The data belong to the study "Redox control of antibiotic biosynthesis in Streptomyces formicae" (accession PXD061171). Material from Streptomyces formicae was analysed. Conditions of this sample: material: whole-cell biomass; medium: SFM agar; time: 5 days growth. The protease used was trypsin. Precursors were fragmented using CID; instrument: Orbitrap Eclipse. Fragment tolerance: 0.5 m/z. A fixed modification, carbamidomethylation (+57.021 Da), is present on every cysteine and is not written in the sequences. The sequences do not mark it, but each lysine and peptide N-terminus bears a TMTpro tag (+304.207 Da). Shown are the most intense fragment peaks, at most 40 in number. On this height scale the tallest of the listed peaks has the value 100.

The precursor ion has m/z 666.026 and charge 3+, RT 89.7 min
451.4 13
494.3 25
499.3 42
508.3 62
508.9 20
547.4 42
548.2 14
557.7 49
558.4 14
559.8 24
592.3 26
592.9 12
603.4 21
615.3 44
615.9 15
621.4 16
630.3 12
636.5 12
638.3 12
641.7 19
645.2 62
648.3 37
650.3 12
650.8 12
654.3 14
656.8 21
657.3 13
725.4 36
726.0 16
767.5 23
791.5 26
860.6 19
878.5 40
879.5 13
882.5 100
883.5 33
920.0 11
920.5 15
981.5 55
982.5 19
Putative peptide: LEPFSHVDVQFFAR
Conf.: strong
Modified residues: only the fixed ones; Elemental formula: C88[13C]7H139N21[15N]2O24; Calculated monoisotopic mass: 1995.0539 Da; Explained intensity: 58%; From protein: DNA repair protein RecO (recO, A0A291Q831); Observed mass: 1995.056 Da
Interpreted peaks: [(767.5, "y6"), (882.5, "y7"), (981.5, "y8"), (559.8, "y9(2+)"), (603.4, "y10(2+)"), (725.4, "y12(2+)"), (547.4, "b2"), (791.5, "b4"), (878.5, "b5"), (508.3, "b6(2+)"), (557.7, "b7(2+)"), (615.3, "b8(2+)"), (860.6, "b5-H2O"), (548.2, "b2+i"), (879.5, "b5+i"), (883.5, "y7+i"), (982.5, "y8+i")]